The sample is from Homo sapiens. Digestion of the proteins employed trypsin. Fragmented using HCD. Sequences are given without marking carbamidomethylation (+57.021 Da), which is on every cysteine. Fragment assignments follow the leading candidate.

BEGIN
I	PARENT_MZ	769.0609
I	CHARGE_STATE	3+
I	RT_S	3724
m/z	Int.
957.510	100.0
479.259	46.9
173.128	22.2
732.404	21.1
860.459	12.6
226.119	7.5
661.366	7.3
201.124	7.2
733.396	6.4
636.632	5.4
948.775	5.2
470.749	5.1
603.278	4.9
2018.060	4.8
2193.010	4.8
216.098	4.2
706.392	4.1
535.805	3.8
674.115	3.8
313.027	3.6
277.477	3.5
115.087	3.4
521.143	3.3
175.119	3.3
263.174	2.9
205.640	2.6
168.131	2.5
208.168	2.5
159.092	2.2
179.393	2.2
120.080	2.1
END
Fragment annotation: 175.119 (y1 +R) | 661.366 (y6) | 732.404 (y7 +A) | 860.459 (y8 +Q) | 957.510 (y9 +P) | 479.259 (y9++) | 535.805 (y10++ +L) | 201.124 (b2 +TV) | 603.278 (b5 +SEW) | 470.749 (y9-NH3++) | 173.128 (a2) | 216.098 (internal SQ) | 226.119 (internal PQ) | 159.092 (immonium W)
Proposed sequence: TVSEWISQMATLPQASNLATR at M+1 [probable, 90%]
Mods: none
Chemical formula: C99H162N28O33S
Intensity explained: 80%
Cleavages seen: 8 of 20
Order taken from the database: T1-V2, S3-W5, I6-T11, S16-T20